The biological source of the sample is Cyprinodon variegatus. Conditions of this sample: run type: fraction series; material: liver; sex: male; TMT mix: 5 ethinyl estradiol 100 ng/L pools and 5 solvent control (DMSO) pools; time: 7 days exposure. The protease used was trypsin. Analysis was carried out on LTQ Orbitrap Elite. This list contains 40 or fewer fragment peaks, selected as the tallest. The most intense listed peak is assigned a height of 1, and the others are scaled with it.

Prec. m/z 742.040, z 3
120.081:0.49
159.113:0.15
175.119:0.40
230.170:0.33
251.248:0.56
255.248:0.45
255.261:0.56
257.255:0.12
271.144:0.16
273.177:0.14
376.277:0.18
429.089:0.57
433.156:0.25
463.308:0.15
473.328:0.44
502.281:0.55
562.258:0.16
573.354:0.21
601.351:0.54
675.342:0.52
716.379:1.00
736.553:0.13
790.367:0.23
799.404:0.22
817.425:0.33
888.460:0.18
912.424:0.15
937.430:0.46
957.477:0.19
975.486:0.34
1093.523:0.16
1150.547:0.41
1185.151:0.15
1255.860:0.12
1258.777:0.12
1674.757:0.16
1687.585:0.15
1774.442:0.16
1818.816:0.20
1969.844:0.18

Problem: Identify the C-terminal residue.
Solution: That is arginine (R).

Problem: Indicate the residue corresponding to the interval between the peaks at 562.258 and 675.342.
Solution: Peak-to-peak difference 113.084; matches leucine or isoleucine (L/I), residue mass 113.084.

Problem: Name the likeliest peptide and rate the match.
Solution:
  (+229.16)-GTGGVDTASVGGVFDISNADR	0.99

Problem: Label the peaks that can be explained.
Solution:
175.119,y1 +R
562.258,y5
675.342,y6 +I
790.367,y7 +D
937.430,y8 +F
1093.523,y10 +GV
1150.547,y11 +G
502.281,b4
601.351,b5 +V
716.379,b6 +D
817.425,b7 +T
888.460,b8 +A
975.486,b9 +S
957.477,b9-H2O
573.354,a5
120.081,F immonium
230.170,intact tag

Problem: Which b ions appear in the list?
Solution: b4, b5, b6, b7, b8 and b9.